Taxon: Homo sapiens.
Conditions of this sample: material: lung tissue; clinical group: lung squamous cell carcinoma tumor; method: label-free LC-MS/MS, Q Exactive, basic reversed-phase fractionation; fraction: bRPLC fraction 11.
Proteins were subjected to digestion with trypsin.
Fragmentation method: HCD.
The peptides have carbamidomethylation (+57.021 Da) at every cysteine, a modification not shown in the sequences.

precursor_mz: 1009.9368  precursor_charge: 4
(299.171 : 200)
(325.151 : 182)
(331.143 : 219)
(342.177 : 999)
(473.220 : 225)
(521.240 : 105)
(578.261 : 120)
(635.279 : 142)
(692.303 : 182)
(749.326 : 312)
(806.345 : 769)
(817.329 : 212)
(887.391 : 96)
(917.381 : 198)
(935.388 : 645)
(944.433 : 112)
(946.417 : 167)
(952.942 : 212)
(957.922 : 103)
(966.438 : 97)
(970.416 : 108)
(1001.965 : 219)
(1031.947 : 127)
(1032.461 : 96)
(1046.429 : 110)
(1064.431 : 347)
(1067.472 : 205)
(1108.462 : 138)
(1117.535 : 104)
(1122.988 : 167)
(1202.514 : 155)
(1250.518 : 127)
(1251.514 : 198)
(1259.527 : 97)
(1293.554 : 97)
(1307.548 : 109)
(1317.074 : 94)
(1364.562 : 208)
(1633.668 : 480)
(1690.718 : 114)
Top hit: [+43.0058]-VQAMQISSEKEEDDNEKRQDPGDNWEEGGGGGGGMEK (fairly confident)
PTMs: carbamylation on the N-terminus; Calculated mass: 4035.7083 Da; Cleavages seen: 14 of 36; Protein match: Protein CDV3 homolog (CDV3, Q9UKY7); Observed mass: 4035.718 Da
Fragment assignments: b3-NH3 at 325.151, int QAM at 331.143, b3 at 342.177, b4 at 473.220, y5 at 521.240, y6 at 578.261, y7 at 635.279, y8 at 692.303, y9 at 749.326, y10 at 806.345, y17++ at 817.329, y11-H2O at 917.381, y11 at 935.388, y12-H2O at 1046.429, y12 at 1064.431, y31+++ at 1108.462, y13 at 1250.518, y24-NH3++ at 1251.514, y14 at 1364.562, y17 at 1633.668